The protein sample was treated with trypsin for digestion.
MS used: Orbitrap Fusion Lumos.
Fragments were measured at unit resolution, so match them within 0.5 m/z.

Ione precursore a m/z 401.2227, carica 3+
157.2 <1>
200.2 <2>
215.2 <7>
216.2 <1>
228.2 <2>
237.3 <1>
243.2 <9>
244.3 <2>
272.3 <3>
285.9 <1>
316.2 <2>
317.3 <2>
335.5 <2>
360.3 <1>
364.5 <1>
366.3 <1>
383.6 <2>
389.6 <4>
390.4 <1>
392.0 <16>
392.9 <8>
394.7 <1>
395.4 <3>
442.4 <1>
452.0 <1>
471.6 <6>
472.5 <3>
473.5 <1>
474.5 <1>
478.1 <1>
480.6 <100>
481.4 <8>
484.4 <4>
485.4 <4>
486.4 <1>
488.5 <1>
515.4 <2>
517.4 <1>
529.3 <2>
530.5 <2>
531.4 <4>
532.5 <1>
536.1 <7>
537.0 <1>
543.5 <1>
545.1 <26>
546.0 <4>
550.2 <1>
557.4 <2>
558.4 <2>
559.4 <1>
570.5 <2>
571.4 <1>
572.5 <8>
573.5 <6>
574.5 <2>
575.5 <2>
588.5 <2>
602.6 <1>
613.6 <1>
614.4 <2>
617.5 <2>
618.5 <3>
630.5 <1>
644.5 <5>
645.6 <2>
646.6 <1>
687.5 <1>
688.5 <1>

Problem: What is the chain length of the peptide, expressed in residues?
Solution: Peptide length = 11 residues.

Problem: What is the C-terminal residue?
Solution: Arginine, i.e. R.

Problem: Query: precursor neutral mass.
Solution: 1200.646 Da [(m/z − 1.00728) × 3].

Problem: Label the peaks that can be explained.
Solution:
mz,ion
480.6,y9^2
545.1,y10^2
243.2,b2
614.4,b6
215.2,a2
272.3,a3

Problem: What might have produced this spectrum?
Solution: LEGTNVDLGKR
How sure: highly likely

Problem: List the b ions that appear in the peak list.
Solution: b2 and b6.

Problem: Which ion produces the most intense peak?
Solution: The ion y9^2 gives the peak at m/z 480.6; it corresponds to the last 9 residues (GTNVDLGKR), charge 2+.